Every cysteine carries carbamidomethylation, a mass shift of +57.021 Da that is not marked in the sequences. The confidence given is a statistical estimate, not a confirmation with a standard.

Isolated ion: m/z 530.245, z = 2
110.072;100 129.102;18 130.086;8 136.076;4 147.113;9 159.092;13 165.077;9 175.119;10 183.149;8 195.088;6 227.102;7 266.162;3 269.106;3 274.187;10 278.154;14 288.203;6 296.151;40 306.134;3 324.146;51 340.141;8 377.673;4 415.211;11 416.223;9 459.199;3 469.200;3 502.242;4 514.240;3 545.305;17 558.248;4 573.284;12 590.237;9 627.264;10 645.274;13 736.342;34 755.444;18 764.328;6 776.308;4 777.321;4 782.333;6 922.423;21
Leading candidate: HWYASHMK (confidence 0.99)
PTMs: none; Theoretical neutral mass: 1058.4756 Da; Protein's organism: Homo sapiens; Residues whose order the peaks leave open: none
Annotation:
H immonium	110.072
b2	324.146
a2	296.151
y6	736.342
y7	922.423
y1-H2O	129.102
y2	278.154
b5	645.274
W immonium	159.092
y5	573.284
y3	415.211
b5-H2O	627.264
y1	147.113
y1-NH3	130.086
b6-H2O	764.328
b6	782.333
Y immonium	136.076
y4	502.242
b4	558.248
b2-H2O	306.134
internal-YASH	459.199
internal-HM	269.106
b3-H2O	469.200

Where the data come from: Sample from Homo sapiens. Fragmentation was done with HCD.